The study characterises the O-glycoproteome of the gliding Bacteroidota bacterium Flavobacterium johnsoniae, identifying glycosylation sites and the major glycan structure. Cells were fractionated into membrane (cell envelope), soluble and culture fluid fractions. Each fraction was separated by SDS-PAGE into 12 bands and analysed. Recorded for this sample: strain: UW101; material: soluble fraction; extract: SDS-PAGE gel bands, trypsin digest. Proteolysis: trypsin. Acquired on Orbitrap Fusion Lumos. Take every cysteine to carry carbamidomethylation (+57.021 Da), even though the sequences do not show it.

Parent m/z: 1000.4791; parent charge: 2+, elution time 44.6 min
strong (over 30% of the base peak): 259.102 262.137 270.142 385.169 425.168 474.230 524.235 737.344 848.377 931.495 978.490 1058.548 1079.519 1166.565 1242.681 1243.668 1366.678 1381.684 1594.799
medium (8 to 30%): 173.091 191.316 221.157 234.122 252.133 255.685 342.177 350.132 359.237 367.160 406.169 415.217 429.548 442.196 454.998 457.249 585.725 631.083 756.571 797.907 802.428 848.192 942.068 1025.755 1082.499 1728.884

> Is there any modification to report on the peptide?
Yes (dioxidation on M16).

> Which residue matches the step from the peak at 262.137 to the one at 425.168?
A residue mass of 163.030, that of methionine (M) with dioxidation, matches the observed gap of 163.031.

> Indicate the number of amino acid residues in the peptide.
It has 18 residues.

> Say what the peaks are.
y2 +DK 262.137
y3 +M(diox) 425.168
y4 +V 524.235
y6 +NV 737.344
y8 +IQ 978.490
y10 +ST 1166.565
y12 +SI 1366.678
y14 +LD 1594.799
y14++ 797.907
b3 +GSN 259.102
b4 +F 406.169
y7-NH3 848.377
int QNV 342.177

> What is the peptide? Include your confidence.
#1 GSNFLDSISTIQNVVM(diox)DK (0.90)

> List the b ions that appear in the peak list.
b3 and b4.

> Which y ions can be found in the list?
y2, y3, y4, y6, y8, y10, y12 and y14.

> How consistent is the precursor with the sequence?
Against the calculated m/z of 1000.4857, the error is -6.6 ppm.

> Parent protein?
P-type Zn(2+) transporter (Fjoh_3344, A5FEL0), residues 349 to 366.